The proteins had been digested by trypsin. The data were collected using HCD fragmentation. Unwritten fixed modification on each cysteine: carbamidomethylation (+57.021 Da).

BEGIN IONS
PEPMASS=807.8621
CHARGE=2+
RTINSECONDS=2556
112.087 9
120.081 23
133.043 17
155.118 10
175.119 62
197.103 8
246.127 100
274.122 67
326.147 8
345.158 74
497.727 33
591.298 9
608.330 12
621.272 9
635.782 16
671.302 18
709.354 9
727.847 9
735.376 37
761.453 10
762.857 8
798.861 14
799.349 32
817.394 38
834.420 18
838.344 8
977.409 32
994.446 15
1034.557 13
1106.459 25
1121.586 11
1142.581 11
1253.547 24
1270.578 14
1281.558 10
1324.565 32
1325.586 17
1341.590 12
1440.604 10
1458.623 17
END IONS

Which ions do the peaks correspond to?
112.087	imm(R-NH3)
120.081	imm(F)
133.043	a1
175.119	y1
246.127	a2
274.122	b2
345.158	b3
497.727	y7++
591.298	y4-NH3
608.330	y4
621.272	b5
635.782	y9++
671.302	y10++
727.847	y11++
798.861	p-H2O++
799.349	p-NH3++
817.394	y6-NH3
834.420	y6
977.409	y7-NH3
994.446	y7
1106.459	y8-NH3
1253.547	y9-NH3
1270.578	y9
1324.565	y10-NH3
1341.590	y10
1440.604	b11

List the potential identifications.
CLAFECPENYRR (confidence 0.99)

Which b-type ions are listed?
b2, b3, b5 and b11.

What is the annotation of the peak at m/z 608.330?
Peak m/z 608.330 -> y4: the last 4 residues (NYRR), charge 1+.

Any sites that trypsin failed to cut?
Count: 1. Location: after R11.

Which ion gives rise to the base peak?
m/z 246.127 represents a2, namely the first 2 residues (CL), charge 1+, minus CO.